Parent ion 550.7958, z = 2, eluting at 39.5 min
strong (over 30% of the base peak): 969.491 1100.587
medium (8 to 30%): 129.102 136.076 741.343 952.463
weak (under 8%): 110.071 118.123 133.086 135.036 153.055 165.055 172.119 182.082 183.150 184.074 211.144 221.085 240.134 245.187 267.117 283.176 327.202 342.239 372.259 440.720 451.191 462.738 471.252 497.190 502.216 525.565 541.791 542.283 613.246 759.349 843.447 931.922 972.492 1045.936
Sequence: KEEDKEPLI 99%
PTMs: none | Formula: C48H81N11O18 | Calculated monoisotopic mass: 1099.5761 Da | Precursor error: +0.9 ppm | Bond coverage: 6 of 8 | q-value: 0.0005 | From protein: Chloride intracellular channel protein 4 (CLIC4, Q9Y696) | Protein positions: 11-19 | Protein's organism: Homo sapiens | Neutral mass: 1099.577 Da | Stretches of unproven order: E3-D4, K5-E6
Annotation: 240.134 is b2-18 | 245.187 is y2 | 342.239 is y3 | 502.216 is b4 | 541.791 is precursor-18^2+ | 542.283 is precursor-17^2+ | 741.343 is b6-18 | 759.349 is b6 | 843.447 is y7 | 952.463 is b8-17 | 969.491 is b8 | 972.492 is y8 | 1100.587 is precursor

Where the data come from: Sample: Homo sapiens. Conditions of this sample: material: primary tumor tissue (large intestine); clinical group: mucinous adenocarcinoma; extract: HLA class I peptides (W6/32 immunoprecipitation). The peptides under study were measured in the absence of a protease digestion step. Measurements were performed with Orbitrap Ascend as the instrument.